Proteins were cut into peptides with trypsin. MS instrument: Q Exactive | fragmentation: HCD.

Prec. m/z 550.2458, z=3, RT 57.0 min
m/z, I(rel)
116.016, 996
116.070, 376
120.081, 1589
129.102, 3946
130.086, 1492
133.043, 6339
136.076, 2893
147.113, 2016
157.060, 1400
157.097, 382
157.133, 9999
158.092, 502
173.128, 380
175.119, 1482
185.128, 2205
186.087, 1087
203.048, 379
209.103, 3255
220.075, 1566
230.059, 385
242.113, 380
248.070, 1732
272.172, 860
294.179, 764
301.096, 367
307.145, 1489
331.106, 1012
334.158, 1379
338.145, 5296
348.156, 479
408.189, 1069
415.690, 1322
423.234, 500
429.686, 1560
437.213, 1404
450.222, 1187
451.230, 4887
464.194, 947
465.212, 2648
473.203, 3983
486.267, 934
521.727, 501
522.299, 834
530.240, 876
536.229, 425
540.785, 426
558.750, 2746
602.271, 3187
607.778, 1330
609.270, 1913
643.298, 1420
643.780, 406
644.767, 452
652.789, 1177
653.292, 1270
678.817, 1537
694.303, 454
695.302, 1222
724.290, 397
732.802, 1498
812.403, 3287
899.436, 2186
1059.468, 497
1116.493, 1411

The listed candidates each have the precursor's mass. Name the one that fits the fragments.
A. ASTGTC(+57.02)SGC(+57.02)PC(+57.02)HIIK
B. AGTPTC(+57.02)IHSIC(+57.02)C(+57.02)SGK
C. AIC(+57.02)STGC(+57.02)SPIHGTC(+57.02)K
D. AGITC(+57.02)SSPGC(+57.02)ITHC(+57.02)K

Selected: C, AIC(+57.02)STGC(+57.02)SPIHGTC(+57.02)K.

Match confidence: 0.99
Fragment ions:
y1-18	129.102
y1-17	130.086
imm. C(cam)	133.043
y1	147.113
a2	157.133
b2	185.128
y2	307.145
y3	408.189
y8^2+	450.222
y4	465.212
y9-17^2+	521.727
y9^2+	530.240
y10^2+	558.750
y5	602.271
y11^2+	609.270
y12-18^2+	643.780
y12^2+	652.789
y12^2+ 13C	653.292
y13-17^2+	724.290
y13^2+	732.802
y7	812.403
y8	899.436
y9	1059.468
y10	1116.493